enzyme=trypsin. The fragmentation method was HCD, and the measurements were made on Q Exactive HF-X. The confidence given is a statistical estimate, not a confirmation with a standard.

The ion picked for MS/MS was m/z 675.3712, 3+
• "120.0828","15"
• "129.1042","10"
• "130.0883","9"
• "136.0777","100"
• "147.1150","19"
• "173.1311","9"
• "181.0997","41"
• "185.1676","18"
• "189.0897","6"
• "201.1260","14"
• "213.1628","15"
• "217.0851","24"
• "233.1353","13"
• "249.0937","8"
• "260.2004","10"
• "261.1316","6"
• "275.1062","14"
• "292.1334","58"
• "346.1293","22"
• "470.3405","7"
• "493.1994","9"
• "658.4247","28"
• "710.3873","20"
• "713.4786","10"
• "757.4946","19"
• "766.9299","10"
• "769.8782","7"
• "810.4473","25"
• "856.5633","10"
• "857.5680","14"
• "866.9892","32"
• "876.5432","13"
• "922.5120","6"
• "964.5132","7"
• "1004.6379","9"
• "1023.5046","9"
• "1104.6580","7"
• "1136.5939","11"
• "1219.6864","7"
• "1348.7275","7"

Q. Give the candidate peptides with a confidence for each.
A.
1. YQLSLAEDDLYSRPLLK - 0.99

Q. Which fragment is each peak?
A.
136.0777  imm. Y
292.1334  b2
866.9892  y15^2
810.4473  y14^2
710.3873  y12^2
147.1150  y1
275.1062  b2-NH3
201.1260  int LS
876.5432  y7
129.1042  y1-H2O
713.4786  y6
260.2004  y2
766.9299  y13^2
173.1311  int LS-CO
130.0883  y1-NH3
470.3405  y4
1219.6864  y10
1348.7275  y11
1104.6580  y9
922.5120  y16-NH3^2
Likely also present: TDEFVVPTVITK/2 at m/z 674.88, with b2 217.0851, b3 346.1293, b4 493.1994, y6 658.4247, y7 757.4946, y8 856.5633